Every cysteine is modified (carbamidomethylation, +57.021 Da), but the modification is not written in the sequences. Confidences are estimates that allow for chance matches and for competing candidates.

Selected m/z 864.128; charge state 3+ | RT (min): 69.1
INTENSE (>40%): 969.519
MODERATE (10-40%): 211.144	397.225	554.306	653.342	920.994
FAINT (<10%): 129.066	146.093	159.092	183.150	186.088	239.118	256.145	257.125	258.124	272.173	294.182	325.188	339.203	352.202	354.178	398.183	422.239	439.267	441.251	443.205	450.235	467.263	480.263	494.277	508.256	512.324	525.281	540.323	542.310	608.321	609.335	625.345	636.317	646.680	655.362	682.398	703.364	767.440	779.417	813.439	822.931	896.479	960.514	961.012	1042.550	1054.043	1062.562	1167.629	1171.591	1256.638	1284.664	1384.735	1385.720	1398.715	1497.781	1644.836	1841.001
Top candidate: AGQPLWPPVFVNLETQMKPNAPR (firm)
Modifications: none | Monoisotopic mass: 2589.3526 Da | Explained intensity: 83% | Measured neutral mass: 2589.362 Da | Order not shown by the fragments: A1-G2, P8-V9, T15-Q16, P19-A21, P22-R23
Labelled peaks: 129.066 (b2) | 159.092 (imm(W)) | 183.150 (int PL-CO) | 186.088 (int GQ) | 211.144 (int PL) | 239.118 (b3-H2O) | 257.125 (b3) | 272.173 (y2) | 294.182 (int PPV) | 339.203 (int QPL) | 354.178 (b4) | 397.225 (int PLW) | 439.267 (a5) | 441.251 (int PPVF) | 450.235 (b5-NH3) | 467.263 (b5) | 480.263 (int WPPV) | 494.277 (int PLWP) | 525.281 (int QPLW) | 540.323 (int PPVFV) | 554.306 (y5) | 625.345 (a6) | 636.317 (b6-NH3) | 653.342 (b6) | 682.398 (y6) | 813.439 (y7) | 822.931 (y14++) | 920.994 (y16++) | 960.514 (y17-H2O++) | 961.012 (y17-NH3++) | 969.519 (y17++) | 1042.550 (y9) | 1054.043 (y18-NH3++) | 1062.562 (y18++) | 1167.629 (y20++) | 1171.591 (y10) | 1284.664 (y11) | 1398.715 (y12) | 1497.781 (y13)

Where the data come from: Derived from Homo sapiens. Protein cleavage by trypsin. Fragmented using HCD.